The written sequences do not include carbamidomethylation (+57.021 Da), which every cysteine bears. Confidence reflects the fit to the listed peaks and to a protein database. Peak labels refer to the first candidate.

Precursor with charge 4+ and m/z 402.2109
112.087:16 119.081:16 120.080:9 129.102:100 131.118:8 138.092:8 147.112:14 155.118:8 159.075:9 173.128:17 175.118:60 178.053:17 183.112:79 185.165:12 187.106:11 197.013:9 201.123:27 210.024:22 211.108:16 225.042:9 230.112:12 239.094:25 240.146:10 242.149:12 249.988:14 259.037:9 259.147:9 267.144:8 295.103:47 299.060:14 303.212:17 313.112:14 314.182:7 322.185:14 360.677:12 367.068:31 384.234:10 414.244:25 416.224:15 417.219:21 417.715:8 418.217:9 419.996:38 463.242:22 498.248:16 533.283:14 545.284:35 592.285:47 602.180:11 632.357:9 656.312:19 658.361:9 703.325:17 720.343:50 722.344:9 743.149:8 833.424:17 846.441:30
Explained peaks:
ion	m/z
y1 +R	175.118
y2 +K	303.212
y3 +C	463.242
y4 +E	592.285
y5 +Q	720.343
y5 2+	360.677
y6 +I	833.424
y6 2+	417.219
y10 3+	416.224
y5-NH3	703.325
b2-H2O	211.108
b4-H2O	498.248
b6-H2O	656.312
a2	201.123
internal RTGV	414.244
immonium R-NH3	112.087
y6 2+ M+1	417.715
Matches:
- EVMRTGVIQECKR (confidence 99%)
PTMs: only the fixed ones | Elemental formula: C65H116N22O21S2 | Calculated mass: 1604.8127 Da | Precursor error: +1.1 ppm | Explained intensity: 35% | Residues the ladder does not order: E1-M3, R4-V7

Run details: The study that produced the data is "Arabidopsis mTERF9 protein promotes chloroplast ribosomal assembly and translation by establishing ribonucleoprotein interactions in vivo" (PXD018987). Source species: Arabidopsis thaliana. Data acquired on Q Exactive.